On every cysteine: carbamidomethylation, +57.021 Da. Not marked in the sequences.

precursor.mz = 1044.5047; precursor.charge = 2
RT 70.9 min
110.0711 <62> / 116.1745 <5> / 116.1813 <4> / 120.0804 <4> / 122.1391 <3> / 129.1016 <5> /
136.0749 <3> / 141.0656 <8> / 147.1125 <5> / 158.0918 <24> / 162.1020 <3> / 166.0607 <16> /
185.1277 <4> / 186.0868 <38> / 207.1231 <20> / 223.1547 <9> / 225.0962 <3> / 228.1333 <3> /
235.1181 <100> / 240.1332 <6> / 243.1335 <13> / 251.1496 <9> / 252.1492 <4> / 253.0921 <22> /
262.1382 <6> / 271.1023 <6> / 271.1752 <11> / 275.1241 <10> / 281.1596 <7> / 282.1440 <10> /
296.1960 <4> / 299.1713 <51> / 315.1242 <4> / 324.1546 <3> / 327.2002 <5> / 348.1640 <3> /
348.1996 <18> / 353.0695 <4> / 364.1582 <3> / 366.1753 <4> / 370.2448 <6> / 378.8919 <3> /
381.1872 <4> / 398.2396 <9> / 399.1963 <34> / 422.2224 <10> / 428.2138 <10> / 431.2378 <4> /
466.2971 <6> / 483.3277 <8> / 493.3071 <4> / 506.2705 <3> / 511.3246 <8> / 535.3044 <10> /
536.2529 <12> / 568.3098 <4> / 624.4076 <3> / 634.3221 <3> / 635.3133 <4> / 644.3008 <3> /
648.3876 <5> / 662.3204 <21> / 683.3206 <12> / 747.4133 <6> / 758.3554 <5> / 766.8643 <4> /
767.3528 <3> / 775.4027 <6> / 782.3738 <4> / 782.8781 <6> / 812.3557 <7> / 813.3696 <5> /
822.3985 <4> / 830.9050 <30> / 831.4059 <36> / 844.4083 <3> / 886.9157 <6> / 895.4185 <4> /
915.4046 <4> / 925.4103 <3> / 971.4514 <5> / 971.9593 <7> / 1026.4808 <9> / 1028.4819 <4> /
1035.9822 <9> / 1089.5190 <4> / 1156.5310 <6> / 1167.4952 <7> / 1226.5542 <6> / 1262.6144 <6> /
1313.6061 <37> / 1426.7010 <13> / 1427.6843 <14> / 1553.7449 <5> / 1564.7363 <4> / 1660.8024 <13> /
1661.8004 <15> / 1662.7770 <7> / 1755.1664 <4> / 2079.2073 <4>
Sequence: NALEPHISAETLEFHHDK
Confidence: secure
Molecular formula: C92H138N26O30
Calculated mass: 2087.0072 Da
Precursor mass error: -5.9 ppm
Matched intensity: 74%
Cleavages seen: 14 of 17
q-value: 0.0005
Measured neutral mass: 2086.995 Da
Residues the ladder does not order: N1-A2, A9-E10, T11-L12
Annotation: immonium H 110.0711, immonium F 120.0804, y1-H2O+ 129.1016, y1+ 147.1125, a2+ 158.0918, AL internal 185.1277, b2+ 186.0868, PH-CO internal 207.1231, HI-CO internal 223.1547, HD-CO internal 225.0962, PH internal 235.1181, LE internal 243.1335, HI internal 251.1496, HD internal 253.0921, y2+ 262.1382, a3+ 271.1752, HH internal 275.1241, b3-H2O+ 281.1596, b3-NH3+ 282.1440, b3+ 299.1713, PHI internal 348.1996, EPH internal 364.1582, y3-H2O+ 381.1872, y3+ 399.1963, b4+ 428.2138, PHISA internal 506.2705, y4+ 536.2529, PHISAE internal 635.3133, b6-H2O+ 644.3008, b6+ 662.3204, y5+ 683.3206, a7+ 747.4133, b7+ 775.4027, y13++ 782.3738, y13++ isotope 782.8781, y6+ 812.3557, y14-NH3++ 822.3985, y14++ 830.9050, y14++ isotope 831.4059, y15-NH3++ 886.9157, y15++ 895.4185, b17++ 971.4514, b17++ isotope 971.9593, y8+ 1026.4808, prec-NH3++ 1035.9822, y10+ 1226.5542, y11+ 1313.6061, y12+ 1426.7010, y14+ 1660.8024, y14+ isotope 1661.8004

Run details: Digestion protease: trypsin. MS/MS on Q Exactive, fragmentation by HCD.